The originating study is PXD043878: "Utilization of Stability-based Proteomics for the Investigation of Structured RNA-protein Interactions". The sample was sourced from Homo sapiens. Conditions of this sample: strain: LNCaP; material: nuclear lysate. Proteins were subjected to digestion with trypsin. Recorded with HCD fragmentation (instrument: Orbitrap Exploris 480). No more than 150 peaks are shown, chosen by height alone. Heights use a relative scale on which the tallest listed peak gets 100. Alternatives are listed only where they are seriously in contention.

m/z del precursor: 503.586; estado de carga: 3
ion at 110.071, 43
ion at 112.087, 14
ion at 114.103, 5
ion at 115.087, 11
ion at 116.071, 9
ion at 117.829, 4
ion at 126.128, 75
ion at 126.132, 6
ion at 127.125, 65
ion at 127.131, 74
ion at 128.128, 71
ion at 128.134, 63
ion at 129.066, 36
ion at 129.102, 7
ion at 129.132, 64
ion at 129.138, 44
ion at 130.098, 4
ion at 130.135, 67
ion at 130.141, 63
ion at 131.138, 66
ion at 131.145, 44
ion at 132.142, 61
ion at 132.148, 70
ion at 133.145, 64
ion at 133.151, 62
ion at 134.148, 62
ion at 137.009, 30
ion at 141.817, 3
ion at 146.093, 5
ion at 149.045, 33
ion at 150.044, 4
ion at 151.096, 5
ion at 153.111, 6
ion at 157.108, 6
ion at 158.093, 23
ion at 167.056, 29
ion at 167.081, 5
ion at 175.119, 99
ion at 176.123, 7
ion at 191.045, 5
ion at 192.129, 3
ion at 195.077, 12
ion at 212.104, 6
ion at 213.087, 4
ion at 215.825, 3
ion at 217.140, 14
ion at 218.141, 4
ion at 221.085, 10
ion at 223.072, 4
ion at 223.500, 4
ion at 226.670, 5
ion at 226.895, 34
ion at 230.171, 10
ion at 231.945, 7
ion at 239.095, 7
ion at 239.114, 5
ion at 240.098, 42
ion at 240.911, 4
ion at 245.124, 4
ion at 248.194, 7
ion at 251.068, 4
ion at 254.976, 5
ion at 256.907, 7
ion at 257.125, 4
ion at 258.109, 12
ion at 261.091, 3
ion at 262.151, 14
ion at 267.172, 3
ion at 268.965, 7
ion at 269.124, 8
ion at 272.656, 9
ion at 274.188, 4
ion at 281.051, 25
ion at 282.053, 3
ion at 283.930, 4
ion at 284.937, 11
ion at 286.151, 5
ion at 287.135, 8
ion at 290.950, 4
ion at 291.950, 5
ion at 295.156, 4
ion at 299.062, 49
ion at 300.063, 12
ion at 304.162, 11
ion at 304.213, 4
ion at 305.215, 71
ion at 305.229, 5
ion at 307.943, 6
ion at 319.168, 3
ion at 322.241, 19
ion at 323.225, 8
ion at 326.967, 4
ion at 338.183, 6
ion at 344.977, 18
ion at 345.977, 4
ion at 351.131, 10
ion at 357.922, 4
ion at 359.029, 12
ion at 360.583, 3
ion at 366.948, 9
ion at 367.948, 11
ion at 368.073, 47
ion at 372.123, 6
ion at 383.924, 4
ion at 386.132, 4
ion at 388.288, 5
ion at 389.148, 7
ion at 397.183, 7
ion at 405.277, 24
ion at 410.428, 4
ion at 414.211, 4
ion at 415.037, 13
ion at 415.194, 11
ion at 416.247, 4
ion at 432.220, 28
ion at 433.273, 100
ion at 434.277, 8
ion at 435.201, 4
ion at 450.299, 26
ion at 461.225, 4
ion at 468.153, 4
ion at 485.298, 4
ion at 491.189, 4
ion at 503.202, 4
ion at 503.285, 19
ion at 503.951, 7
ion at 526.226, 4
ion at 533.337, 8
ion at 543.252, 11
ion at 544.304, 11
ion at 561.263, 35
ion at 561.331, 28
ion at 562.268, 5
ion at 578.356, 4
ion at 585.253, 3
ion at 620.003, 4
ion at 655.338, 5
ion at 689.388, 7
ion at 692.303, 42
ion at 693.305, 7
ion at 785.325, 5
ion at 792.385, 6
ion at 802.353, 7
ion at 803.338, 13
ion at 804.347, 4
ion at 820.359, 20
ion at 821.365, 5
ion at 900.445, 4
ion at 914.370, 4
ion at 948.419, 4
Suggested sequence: (tmtpro)-QQQQMEQER (confidence 0.99)
Calculated mass: 1507.7374 Da; Share of listed intensity explained: 63%; Observed mass: 1507.736 Da; Stretches of unproven order: none
Peak labels:
mz,ion
433.27,b1+
175.12,y1+
126.13,reporter
127.13,reporter
305.22,whole tag
128.13,reporter
132.15,reporter
130.14,reporter
131.14,reporter
127.13,reporter
129.13,reporter
133.15,reporter
130.14,reporter
128.13,reporter
133.15,reporter
134.15,reporter
132.14,reporter
131.15,reporter
129.14,reporter
692.30,y5+
561.26,y4+
432.22,y3+
561.33,b2+
405.28,a1+
158.09,y1-NH3+
820.36,y6+
112.09,imm(R-NH3)
803.34,y6-NH3+
304.16,y2+
543.25,y4-H2O+
544.30,b2-NH3+
415.19,y3-NH3+
287.14,y2-NH3+
434.28,b1+ isotope
533.34,a2+
693.31,y5+ isotope
389.15,internal QME
176.12,y1+ isotope
689.39,b3+
802.35,y6-H2O+
157.11,y1-H2O+
126.13,reporter
562.27,y4+ isotope
286.15,y2-H2O+
821.37,y6+ isotope
414.21,y3-H2O+
948.42,y7+
804.35,y6-NH3+ isotope